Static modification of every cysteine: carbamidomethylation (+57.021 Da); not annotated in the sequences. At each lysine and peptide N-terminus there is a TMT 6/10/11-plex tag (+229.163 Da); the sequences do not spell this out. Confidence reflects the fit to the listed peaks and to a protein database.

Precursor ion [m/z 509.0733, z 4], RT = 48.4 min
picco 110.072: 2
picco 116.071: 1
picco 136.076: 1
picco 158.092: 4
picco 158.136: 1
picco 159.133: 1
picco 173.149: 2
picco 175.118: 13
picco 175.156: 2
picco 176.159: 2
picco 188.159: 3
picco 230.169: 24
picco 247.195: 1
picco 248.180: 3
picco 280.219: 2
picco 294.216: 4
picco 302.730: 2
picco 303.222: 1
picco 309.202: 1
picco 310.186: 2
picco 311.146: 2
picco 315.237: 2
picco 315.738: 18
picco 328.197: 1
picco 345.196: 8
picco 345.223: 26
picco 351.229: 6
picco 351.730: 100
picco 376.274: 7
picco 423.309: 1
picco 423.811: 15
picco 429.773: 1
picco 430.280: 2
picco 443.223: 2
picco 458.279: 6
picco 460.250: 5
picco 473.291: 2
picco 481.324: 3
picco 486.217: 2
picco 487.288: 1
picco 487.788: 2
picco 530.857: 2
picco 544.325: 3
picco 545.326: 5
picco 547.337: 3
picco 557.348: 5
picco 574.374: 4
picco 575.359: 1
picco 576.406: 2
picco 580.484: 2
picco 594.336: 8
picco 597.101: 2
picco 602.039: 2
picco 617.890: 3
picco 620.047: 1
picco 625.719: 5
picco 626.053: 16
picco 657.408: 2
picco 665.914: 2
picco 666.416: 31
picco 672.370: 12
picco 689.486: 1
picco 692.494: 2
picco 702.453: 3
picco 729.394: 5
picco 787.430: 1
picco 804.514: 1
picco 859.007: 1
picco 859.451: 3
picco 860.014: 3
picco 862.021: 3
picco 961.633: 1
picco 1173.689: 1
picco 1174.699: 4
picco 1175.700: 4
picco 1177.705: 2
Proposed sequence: KDPSSVDIKK - 99%
PTMs: only the fixed ones
Error: -3.1 ppm
Bond coverage: 8 of 9
Protein match: Tyrosine-protein phosphatase non-receptor type 1 (Ptpn1, P35821)
Organism: Mus musculus
Measured neutral mass: 2032.264 Da
Fragment annotation: y1 = 376.274, y3²⁺ = 423.811, y4 = 961.633, y4²⁺ = 481.324, y5²⁺ = 530.857, y6²⁺ = 574.374, y7²⁺ = 617.890, y8²⁺ = 666.416, b1²⁺ = 294.216, b2 = 702.453, b2²⁺ = 351.730, b5²⁺ = 487.288, b7²⁺ = 594.336, y8-H2O²⁺ = 657.408, int(PSSVD) = 486.217, intact tag = 230.169

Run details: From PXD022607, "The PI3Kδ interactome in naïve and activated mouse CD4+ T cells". Organism(s): Mus musculus. Sample details: material: CD4+ T cell blasts; extract: streptavidin affinity purification; mixed: p110δ-AviTag vs control pull-down, unstimulated vs TCR-stimulated. Digestion enzyme: trypsin. Acquisition details: instrument Q Exactive Plus, fragmentation HCD.